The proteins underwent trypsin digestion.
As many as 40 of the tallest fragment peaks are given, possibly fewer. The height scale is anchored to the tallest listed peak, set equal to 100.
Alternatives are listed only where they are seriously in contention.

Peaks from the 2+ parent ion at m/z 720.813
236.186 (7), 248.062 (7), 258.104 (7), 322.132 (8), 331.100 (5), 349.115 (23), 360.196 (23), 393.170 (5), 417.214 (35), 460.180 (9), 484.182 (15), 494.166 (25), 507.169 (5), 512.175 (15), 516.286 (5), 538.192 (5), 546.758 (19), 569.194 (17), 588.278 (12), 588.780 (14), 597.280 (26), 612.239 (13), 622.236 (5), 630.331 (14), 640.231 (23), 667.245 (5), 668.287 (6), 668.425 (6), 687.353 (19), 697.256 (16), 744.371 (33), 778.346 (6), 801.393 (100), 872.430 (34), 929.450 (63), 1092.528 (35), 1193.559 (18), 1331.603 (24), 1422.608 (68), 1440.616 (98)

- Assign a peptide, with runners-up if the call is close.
  #1 SC[Carbamidomethyl]TYGAGGGNVGANR, probability 0.99

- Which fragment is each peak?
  {"331.100": "b3-H2O", "349.115": "b3", "360.196": "y3", "417.214": "y4", "484.182": "a4", "494.166": "b4-H2O", "512.175": "b4", "516.286": "y5", "546.758": "y12++", "569.194": "b5", "588.278": "y13-H2O++", "588.780": "y13-H2O++ M+1", "597.280": "y13++", "612.239": "a6", "630.331": "y6", "640.231": "b6", "668.287": "y14-H2O++", "687.353": "y7", "697.256": "b7", "744.371": "y8", "801.393": "y9", "872.430": "y10", "929.450": "y11", "1193.559": "y13", "1440.616": "precursor"}